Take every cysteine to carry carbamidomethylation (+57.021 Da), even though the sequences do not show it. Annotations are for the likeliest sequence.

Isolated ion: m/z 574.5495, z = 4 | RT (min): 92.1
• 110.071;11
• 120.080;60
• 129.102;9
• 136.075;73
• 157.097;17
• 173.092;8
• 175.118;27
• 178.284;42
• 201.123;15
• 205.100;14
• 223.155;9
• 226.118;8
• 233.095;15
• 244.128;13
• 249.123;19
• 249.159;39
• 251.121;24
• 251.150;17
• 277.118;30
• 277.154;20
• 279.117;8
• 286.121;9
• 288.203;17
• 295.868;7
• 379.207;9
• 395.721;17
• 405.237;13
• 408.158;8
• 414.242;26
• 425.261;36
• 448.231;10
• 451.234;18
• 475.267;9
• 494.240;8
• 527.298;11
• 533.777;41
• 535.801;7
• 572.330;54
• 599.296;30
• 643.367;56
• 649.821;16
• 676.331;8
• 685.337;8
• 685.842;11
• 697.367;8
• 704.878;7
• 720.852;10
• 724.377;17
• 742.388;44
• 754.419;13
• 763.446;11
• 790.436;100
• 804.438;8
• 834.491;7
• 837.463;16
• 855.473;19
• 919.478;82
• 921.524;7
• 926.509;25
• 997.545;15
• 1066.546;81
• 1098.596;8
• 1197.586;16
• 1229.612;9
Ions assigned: 175.12 [y1]; 288.20 [y2]; 425.26 [y3]; 572.33 [y4]; 643.37 [y5]; 790.44 [y6]; 395.72 [y6(2+)]; 919.48 [y7]; 1066.55 [y8]; 533.78 [y8(2+)]; 1197.59 [y9]; 599.30 [y9(2+)]; 649.82 [y10(2+)]; 685.34 [y11(2+)]; 720.85 [y12(2+)]; 277.15 [b2]; 527.30 [b4]; 742.39 [b6]; 855.47 [b7]; 926.51 [b8]; 997.55 [b9]; 1098.60 [b10]; 451.23 [y7-18(2+)]; 676.33 [y11-18(2+)]; 724.38 [b6-18]; 837.46 [b7-18]; 249.16 [a2]; 173.09 [internal AT]; 201.12 [internal SL]; 205.10 [internal TM-28]; 223.16 [internal IH-28]; 226.12 [internal AAT-18]; 233.10 [internal TM]; 244.13 [internal AAT]; 249.12 [internal FE-28]; 251.12 [internal MF-28]; 251.15 [internal IH]; 277.12 [internal FE]; 279.12 [internal MF]; 379.21 [internal IHQ]; 408.16 [internal MFE]; 110.07 [Imm-H]; 120.08 [Imm-F]; 136.08 [Imm-Y]; 685.84 [y11(2+) M+1]
Best candidate: YLIHQSLAATMFEFAFHLR
Certainty: 99%
Modifications: none
Formula: C109H159N27O26S
Share of listed intensity explained: 84%
Bond coverage: 15 of 18
From protein: StAR-related lipid transfer protein 3 (STARD3, Q14849)
Protein positions: 417-435
Organism: Homo sapiens
Order not fixed by the main ion series: Y1-L2, I3-H4, Q5-S6

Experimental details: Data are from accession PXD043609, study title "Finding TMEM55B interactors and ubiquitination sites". The sample analysed here came from Homo sapiens. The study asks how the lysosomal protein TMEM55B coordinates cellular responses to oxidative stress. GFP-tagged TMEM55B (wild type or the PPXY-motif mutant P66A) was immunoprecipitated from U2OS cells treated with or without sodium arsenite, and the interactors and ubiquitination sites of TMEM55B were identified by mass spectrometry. Sample details: strain: U2OS; material: cells; genotype: overexpression of TMEM55B-GFP; extract: GFP immunoprecipitation, gel bands. Peptides were produced with trypsin as the protease. The instrument in this experiment was Orbitrap Fusion Lumos; ions were fragmented by HCD.